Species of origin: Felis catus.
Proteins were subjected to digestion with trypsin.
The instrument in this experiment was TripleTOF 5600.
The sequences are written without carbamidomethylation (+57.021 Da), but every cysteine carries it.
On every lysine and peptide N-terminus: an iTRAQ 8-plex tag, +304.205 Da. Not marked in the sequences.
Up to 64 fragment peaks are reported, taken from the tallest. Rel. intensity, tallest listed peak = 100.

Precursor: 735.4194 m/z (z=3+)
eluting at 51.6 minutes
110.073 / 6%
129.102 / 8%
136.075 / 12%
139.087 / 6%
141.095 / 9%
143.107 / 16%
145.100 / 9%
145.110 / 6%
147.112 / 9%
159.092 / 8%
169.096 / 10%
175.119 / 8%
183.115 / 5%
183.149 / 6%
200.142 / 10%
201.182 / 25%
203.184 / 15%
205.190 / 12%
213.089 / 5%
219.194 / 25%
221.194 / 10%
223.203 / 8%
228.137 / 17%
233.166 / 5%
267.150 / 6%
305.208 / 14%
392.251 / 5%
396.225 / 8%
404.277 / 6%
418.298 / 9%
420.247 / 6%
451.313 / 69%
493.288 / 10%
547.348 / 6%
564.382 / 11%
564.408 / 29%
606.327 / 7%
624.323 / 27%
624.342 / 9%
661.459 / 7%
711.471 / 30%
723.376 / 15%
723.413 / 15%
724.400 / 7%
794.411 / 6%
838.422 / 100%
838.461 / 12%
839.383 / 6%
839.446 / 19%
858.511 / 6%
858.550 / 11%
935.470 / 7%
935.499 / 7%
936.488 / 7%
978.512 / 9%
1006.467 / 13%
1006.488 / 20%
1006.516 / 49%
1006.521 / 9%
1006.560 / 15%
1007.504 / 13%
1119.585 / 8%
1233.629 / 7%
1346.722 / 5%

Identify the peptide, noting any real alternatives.
- STMVDPAINLFFLK (confidence 99%)

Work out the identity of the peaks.
ion	m/z
int PA	169.10
b1	392.25
int PAIN	396.23
y1	451.31
b2	493.29
y2	564.41
b3-H2O	606.33
b3	624.34
y3	711.47
b4	723.41
b5	838.42
y4	858.55
b6	935.47
b7	1006.52
b8	1119.59
b9	1233.63
b10	1346.72

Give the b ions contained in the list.
b1, b2, b3, b4, b5, b6, b7, b8, b9 and b10.

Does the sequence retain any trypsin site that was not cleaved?
There are none.

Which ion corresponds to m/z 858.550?
What appears at m/z 858.550 is y4, namely the last 4 residues (FFLK), charge 1+.

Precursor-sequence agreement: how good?
Theoretical m/z = 735.4252, thus error = -7.8 ppm.